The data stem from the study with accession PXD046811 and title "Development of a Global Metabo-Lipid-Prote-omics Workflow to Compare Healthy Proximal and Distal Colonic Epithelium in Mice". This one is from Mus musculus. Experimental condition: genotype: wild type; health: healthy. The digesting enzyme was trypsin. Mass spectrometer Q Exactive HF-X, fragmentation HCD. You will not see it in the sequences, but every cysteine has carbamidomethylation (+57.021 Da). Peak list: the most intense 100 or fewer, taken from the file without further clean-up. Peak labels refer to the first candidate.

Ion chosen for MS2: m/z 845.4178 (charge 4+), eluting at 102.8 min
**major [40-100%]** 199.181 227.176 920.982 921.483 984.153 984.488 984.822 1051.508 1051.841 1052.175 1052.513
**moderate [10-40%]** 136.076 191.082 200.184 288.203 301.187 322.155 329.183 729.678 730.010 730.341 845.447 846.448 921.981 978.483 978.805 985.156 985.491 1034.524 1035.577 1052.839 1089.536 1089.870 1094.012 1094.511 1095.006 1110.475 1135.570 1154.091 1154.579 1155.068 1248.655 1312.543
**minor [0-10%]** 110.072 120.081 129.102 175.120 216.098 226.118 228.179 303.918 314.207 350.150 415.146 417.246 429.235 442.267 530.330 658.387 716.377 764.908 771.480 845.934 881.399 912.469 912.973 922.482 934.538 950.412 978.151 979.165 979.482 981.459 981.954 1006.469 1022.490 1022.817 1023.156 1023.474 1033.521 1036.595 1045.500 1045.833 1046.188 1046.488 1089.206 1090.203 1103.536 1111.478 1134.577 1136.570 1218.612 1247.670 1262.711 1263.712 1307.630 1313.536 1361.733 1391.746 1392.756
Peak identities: y1 175.120; y3 417.246; y4 530.330; y5 658.387; y6 771.480; y7 934.538; y8 1035.577; y10 1262.711; y11 1391.746; y12^2+ 764.908; y15^2+ 920.982; y16^2+ 978.483; y19^2+ 1154.091; y25^3+ 984.153; y26^3+ 1022.490; y27^3+ 1051.508; y28^3+ 1089.206; b2 227.176; b3 314.207; b4 429.235; y15-NH3^2+ 912.469; a2 199.181; int. NT 216.098; int. NLT 329.183; int. DPSD 415.146; imm. H 110.072; imm. F 120.081; imm. Y 136.076; a2 isotope 200.184; b2 isotope 228.179; y15-NH3^2+ isotope 912.973; y15^2+ isotope 921.483; y15^2+ 2nd isotope 921.981; y15^2+ 3rd isotope 922.482; y25^3+ isotope 984.488; y25^3+ 2nd isotope 984.822; y25^3+ 3rd isotope 985.156; y26^3+ isotope 1022.817; y26^3+ 2nd isotope 1023.156; y27^3+ isotope 1051.841; y27^3+ 2nd isotope 1052.175; y27^3+ 3rd isotope 1052.513; y28^3+ isotope 1089.536; y28^3+ 2nd isotope 1089.870; y28^3+ 3rd isotope 1090.203; y10 isotope 1263.712; y11 isotope 1392.756
Sequence: ILSDPSDDTKGFFDPNTHENLTYLQLLER 99%
Formula: C150H228N38O51 | Calculated mass: 3377.6416 Da | Precursor error: +0.2 ppm | Matched intensity: 64% | Bond coverage: 17 of 28 | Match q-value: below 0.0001 | Precursor neutral mass: 3377.642 Da | Order not shown by the fragments: P5-K10, G11-F13, P15-T17, N20-L21, L27-E28